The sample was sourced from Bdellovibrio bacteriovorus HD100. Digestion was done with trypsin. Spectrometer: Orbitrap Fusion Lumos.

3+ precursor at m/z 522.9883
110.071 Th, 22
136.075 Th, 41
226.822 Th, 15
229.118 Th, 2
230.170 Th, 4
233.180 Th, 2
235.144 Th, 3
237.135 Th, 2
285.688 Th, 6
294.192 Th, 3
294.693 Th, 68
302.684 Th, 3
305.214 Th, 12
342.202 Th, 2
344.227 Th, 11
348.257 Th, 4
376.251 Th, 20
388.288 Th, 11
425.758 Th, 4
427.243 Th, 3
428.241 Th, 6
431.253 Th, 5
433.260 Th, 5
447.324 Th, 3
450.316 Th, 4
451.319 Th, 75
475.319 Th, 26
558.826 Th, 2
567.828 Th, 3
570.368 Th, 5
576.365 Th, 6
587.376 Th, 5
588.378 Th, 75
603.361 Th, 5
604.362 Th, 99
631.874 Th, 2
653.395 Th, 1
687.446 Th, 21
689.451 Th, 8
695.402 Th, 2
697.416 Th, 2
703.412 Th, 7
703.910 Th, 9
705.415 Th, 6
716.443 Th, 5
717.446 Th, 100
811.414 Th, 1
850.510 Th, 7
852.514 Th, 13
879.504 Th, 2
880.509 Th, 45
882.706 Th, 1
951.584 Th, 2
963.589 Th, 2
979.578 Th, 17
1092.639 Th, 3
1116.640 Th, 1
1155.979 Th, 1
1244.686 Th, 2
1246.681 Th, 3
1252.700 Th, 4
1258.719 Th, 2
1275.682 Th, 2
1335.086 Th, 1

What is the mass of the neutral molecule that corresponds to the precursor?
1565.943 Da [(m/z − 1.00728) × 3].

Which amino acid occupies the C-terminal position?
That is lysine (K).

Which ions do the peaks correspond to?
451.32,y1
588.38,y2
294.69,y2++
687.45,y3
344.23,y3++
850.51,y4
425.76,y4++
963.59,y5
1092.64,y6
376.25,b1
475.32,b2
604.36,b3
717.45,b4
880.51,b5
979.58,b6
1116.64,b7
558.83,b7++
570.37,y2-H2O
348.26,a1
447.32,a2
576.37,a3
689.45,a4
852.51,a5
951.58,a6
229.12,internal VE
237.14,internal VH
342.20,internal VEL
110.07,immonium H
136.08,immonium Y
305.21,whole tag

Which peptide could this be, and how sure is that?
[+304.2071]-AVELYVHK[+304.2071]
ID confidence: very high, 99%

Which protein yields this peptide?
Lipoprotein (Bd1205, Q6MNN9), residues 77 to 84.

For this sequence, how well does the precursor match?
The expected m/z is 522.9882, making the error +0.3 ppm.